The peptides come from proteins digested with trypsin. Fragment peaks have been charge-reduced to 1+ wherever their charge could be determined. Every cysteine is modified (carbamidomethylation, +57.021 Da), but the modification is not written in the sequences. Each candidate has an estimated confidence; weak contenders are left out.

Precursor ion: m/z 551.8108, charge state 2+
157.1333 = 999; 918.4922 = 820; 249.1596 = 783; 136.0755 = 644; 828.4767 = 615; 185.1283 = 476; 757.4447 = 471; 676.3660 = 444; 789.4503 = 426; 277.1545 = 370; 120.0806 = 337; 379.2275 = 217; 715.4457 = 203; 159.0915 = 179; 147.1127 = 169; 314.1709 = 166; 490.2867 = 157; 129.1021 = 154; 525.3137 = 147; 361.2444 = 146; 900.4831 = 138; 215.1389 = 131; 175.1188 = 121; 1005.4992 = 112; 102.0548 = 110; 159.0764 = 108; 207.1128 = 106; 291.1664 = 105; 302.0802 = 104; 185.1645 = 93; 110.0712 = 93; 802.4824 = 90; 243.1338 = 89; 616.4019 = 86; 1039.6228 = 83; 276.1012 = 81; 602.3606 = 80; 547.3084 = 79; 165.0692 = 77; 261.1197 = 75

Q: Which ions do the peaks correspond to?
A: a2+ at 157.1333; y7+ at 918.4922; b2+ at 185.1283; y5+ at 676.3660; y6+ at 789.4503; imm(W) at 159.0915; y1+ at 147.1127; b3+ at 314.1709; y4+ at 490.2867; y1-H2O+ at 129.1021; y3+ at 361.2444; y7-H2O+ at 900.4831; internal TL at 215.1389; imm(E) at 102.0548; internal LE at 243.1338

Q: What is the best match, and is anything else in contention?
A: ALELWETLK [0.99]

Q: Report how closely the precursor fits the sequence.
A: Error in ppm: 0.0 (calculated m/z 551.8108).

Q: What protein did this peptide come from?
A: Membrane steroid-binding protein 2 isoform X2 (LOC107823237, A0A1S4CW62, Nicotiana tabacum), residues 2 to 10.

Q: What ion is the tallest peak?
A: Peak at m/z 157.1333, assigned a2+: the first 2 residues (AL), charge 1+, minus CO.